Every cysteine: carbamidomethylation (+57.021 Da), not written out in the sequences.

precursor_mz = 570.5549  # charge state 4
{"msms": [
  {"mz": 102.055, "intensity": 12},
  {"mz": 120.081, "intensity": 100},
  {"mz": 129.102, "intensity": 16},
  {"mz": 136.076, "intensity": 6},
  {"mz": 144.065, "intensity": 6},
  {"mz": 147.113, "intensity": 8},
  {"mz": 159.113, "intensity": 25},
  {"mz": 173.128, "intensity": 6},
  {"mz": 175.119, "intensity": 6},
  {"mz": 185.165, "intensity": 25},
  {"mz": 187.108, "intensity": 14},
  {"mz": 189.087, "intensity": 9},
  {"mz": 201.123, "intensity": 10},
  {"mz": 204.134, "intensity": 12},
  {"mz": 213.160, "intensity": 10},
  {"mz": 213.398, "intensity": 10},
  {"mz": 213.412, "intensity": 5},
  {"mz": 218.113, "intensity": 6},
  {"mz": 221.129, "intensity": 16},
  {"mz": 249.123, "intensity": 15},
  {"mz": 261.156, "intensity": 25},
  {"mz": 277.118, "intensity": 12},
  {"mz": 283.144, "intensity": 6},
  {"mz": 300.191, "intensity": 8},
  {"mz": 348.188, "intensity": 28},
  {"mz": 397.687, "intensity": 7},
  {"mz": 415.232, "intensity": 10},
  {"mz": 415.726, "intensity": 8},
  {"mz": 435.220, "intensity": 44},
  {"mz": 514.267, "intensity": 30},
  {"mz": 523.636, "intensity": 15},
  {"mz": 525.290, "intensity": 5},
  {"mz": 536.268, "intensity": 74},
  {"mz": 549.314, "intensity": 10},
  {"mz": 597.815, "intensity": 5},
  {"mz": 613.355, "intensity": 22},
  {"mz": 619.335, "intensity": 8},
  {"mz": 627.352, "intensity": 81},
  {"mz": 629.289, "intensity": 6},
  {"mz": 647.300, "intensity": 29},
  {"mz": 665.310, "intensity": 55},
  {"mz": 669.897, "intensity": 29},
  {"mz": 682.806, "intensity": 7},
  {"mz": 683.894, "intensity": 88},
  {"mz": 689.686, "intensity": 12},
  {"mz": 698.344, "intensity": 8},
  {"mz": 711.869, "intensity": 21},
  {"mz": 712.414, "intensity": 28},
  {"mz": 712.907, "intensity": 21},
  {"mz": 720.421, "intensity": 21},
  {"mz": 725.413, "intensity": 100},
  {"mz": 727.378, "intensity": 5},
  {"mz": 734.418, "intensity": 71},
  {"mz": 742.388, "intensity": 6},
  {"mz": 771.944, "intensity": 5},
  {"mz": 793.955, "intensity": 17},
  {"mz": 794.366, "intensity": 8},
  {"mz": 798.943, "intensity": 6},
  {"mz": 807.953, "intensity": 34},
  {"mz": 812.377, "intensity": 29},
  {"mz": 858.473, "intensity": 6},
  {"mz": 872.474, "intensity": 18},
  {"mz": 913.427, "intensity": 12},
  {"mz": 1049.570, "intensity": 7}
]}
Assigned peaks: 120.081 [imm(F)], 725.413 [b13-H2O(2+)], 683.894 [b12(2+)], 627.352 [b11(2+)], 536.268 [y6], 734.418 [b13(2+)], 665.310 [y7], 435.220 [y5], 807.953 [b14(2+)], 514.267 [b9(2+)], 647.300 [y7-H2O], 812.377 [y8], 348.188 [y4], 185.165 [a2], 261.156 [y3], 872.474 [b15(2+)], 129.102 [y1-H2O], 221.129 [int(TF-CO)], 249.123 [int(TF)], 187.108 [y2-NH3], 689.686 [y19(3+)], 204.134 [y2], 277.118 [int(FE)], 913.427 [y9], 102.055 [imm(E)], 213.160 [b2], 189.087 [int(TS)], 147.113 [y1], 794.366 [y8-H2O], 397.687 [y8-H2O(2+)], 218.113 [y5(2+)], 798.943 [b14-H2O(2+)], 727.378 [y20(3+)]
Proposed sequence: VLTGRNDRDLILTFETSSGGK, 99%
Chemical formula: C97H163N29O34
Precursor error: -0.5 ppm
Cleavages seen: 13 of 20
Organism: Stylophora pistillata
Neutral mass: 2278.190 Da

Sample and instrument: This one is from Stylophora pistillata. Bleached skeletal powder cross-linked with BS3 (5 or 10 mM), decalcified in 0.5 M EDTA into soluble and insoluble fractions, SDS-PAGE stacked, in-gel trypsin digestion; C18 reversed-phase LC-MS/MS on Q Exactive HF, cross-link search. Recorded for this sample: material: skeleton (cleaned skeletal powder); treatment: BS3 cross-linking; extract: EDTA-soluble skeletal organic matrix. The enzyme used for digestion was trypsin. MS instrument: Q Exactive HF.